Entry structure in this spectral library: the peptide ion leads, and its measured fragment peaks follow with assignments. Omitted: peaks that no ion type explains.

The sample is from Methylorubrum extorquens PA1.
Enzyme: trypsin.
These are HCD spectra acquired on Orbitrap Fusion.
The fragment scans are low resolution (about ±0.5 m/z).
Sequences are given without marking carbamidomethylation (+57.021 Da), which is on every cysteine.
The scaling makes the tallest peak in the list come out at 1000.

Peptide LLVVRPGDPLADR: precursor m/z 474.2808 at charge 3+
<pre>
[175.12, 248] <y1>
[199.17, 541] <a2>
[227.26, 203] <b2>
[361.28, 37] <y3>
[425.34, 40] <b4>
[548.44, 261] <y10^2+>
[571.38, 789] <y5>
[572.42, 102] <y5 iso1>
[597.87, 1000] <y11^2+>
[654.54, 334] <y12^2+>
[840.47, 111] <y8>
</pre>
Reliability: almost certain

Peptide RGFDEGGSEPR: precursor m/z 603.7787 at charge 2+
<pre>
[157.13, 41] <y1-H2O>
[175.17, 85] <y1>
[255.20, 77] <y2-NH3>
[272.15, 1000] <y2>
[459.23, 65] <b4-NH3>
[476.15, 186] <b4>
[545.31, 114] <y5>
[595.20, 476] <precursor-H2O^2+>
[731.46, 164] <y7>
[806.49, 104] <b8>
[935.55, 657] <b9>
[936.46, 242] <b9 iso1>
[1050.54, 67] <y10>
</pre>
Reliability: almost certain

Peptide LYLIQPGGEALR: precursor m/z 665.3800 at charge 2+
<pre>
[136.12, 67] <imm(Y)>
[175.15, 45] <y1>
[249.19, 259] <a2>
[277.02, 635] <b2>
[350.26, 52] <y7^2+>
[359.15, 68] <y3>
[390.18, 299] <b3>
[391.21, 55] <b3 iso1>
[405.25, 136] <y8-H2O^2+>
[475.25, 22] <a4>
[503.35, 36] <b4>
[602.42, 48] <y6>
[631.48, 51] <b5>
[682.42, 30] <y7-NH3>
[699.44, 1000] <y7>
[700.40, 183] <y7 iso1>
[810.53, 75] <y8-NH3>
[811.49, 25] <y8-NH3 iso1>
[827.55, 337] <y8>
[828.52, 74] <y8 iso1>
[940.57, 227] <y9>
[941.68, 54] <y9 iso1>
[1053.72, 96] <y10>
[1054.73, 31] <y10 iso1>
</pre>
Reliability: almost certain

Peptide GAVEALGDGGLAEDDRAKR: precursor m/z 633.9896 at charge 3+
<pre>
[129.17, 84] <b2>
[175.10, 106] <y1>
[200.25, 177] <a3>
[228.14, 138] <b3>
[285.22, 77] <y2-H2O>
[374.26, 77] <y3>
[565.97, 65] <y10^2+>
[594.23, 274] <y11^2+>
[645.60, 112] <y5>
[652.03, 260] <y12^2+>
[680.61, 1000] <y13^2+>
[737.19, 556] <y14^2+>
[772.34, 398] <y15^2+>
[837.16, 562] <y16^2+>
</pre>
Reliability: almost certain

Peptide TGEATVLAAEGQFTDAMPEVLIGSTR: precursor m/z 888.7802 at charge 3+
<pre>
[120.13, 108] <imm(F)>
[276.23, 60] <y2>
[288.17, 71] <b3>
[359.24, 40] <b4>
[420.26, 331] <y4>
[421.23, 122] <y4 iso1>
[460.25, 32] <b5>
[486.53, 621] <y9^2+>
[533.33, 213] <y5>
[541.45, 176] <b6-H2O>
[559.43, 74] <b6>
[646.49, 137] <y6>
[647.44, 48] <y6 iso1>
[654.42, 88] <b7-H2O>
[743.43, 68] <b8>
[745.56, 197] <y7>
[746.74, 53] <y7 iso1>
[796.49, 39] <b9-H2O>
[874.54, 41] <y8>
[925.52, 57] <b10-H2O>
[943.55, 65] <b10>
[971.62, 1000] <y9>
[972.66, 578] <y9 iso1>
[1102.69, 77] <y10>
[1103.74, 41] <y10 iso1>
[1128.76, 33] <b12>
</pre>
Reliability: almost certain